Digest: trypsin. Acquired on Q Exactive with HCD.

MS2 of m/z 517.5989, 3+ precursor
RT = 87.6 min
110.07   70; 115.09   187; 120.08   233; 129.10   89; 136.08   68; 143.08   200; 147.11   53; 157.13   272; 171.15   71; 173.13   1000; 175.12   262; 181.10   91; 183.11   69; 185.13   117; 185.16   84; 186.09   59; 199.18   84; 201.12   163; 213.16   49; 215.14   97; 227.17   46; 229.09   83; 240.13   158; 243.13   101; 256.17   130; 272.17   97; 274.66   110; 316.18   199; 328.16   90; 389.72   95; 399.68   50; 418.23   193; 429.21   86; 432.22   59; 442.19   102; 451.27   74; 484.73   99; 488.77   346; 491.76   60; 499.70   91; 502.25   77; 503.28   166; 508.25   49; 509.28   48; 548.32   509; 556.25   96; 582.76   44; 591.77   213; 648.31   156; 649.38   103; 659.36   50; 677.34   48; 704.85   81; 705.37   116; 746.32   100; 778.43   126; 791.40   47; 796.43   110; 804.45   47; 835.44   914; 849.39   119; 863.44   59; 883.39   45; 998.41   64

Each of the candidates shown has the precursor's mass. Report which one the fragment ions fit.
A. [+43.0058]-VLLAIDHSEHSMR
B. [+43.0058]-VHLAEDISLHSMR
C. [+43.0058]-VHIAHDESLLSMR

A: [+43.0058]-VLLAIDHSEHSMR.

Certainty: 85%
Labelled peaks:
* 175.12 = y1
* 591.77 = y10^2
* 143.08 = b1
* 115.09 = a1
* 648.31 = y11^2
* 256.17 = b2
* 442.19 = y7^2
* 746.32 = y6
* 556.25 = y9^2
* 499.70 = y8^2
* 704.85 = y12^2
* 110.07 = immonium H
* 998.41 = y8
* 883.39 = y7
* 582.76 = y10-18^2